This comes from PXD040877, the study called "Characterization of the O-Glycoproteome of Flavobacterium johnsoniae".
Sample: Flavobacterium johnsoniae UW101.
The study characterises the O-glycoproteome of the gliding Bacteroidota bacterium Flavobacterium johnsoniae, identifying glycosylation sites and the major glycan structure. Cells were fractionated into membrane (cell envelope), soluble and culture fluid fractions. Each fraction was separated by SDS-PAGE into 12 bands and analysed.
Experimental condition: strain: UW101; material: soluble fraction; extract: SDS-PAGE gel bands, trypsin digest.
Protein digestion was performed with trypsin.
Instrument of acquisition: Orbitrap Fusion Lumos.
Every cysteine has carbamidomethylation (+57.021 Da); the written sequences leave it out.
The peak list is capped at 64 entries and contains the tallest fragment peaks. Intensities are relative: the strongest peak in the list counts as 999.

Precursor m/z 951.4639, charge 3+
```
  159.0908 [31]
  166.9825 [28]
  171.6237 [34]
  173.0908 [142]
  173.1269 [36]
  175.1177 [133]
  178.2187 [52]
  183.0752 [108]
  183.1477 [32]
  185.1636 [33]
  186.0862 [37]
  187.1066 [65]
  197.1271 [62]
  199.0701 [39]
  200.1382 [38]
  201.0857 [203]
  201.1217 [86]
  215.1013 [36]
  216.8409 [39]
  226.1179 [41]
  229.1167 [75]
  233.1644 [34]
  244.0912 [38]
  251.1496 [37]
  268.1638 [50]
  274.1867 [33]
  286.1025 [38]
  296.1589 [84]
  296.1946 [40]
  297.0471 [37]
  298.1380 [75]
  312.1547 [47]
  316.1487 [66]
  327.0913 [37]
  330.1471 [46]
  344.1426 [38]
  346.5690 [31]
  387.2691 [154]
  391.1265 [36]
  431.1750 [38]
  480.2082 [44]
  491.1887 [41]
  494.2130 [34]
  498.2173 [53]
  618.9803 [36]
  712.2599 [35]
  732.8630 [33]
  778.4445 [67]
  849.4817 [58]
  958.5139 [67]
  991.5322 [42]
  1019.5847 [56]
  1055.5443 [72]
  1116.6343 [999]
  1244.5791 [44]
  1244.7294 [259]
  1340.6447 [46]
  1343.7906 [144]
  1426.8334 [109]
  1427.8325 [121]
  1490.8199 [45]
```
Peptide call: EALSDVEEGADM[+15.9949]VM[+15.9949]VKPGIAYLDIVR - fairly confident
PTMs: oxidation on M12 and oxidation on M14 | Chemical formula: C123H202N30O43S2 | Monoisotopic mass: 2851.3983 Da | Error: -10.0 ppm | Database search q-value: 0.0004 | From protein: Delta-aminolevulinic acid dehydratase (Fjoh_0957, A5FLC6) | Observed mass: 2851.370 Da | Stretches of unproven order: E1-A2, L3-V13, G18-I19, Y21-D23
Assignments:
ion	m/z
a2	173.09
int LS-CO	173.13
y1	175.12
b2-H2O	183.08
int DV-CO	187.11
b2	201.09
int LS	201.12
int DV	215.10
int VE	229.12
int GAD	244.09
int PGI	268.16
y2	274.19
b3-H2O	296.16
int LSD-H2O	298.14
int LSD	316.15
int DVE	344.14
y3	387.27
int GADM[+15.9949]	391.13
int SDVE	431.18
b5-H2O	498.22
y6	778.44
y7	849.48
y9	1019.58
y10	1116.63
y11	1244.73
y12	1343.79
y13-CH4SO	1426.83
y13-CH4SO M+1	1427.83
y13	1490.82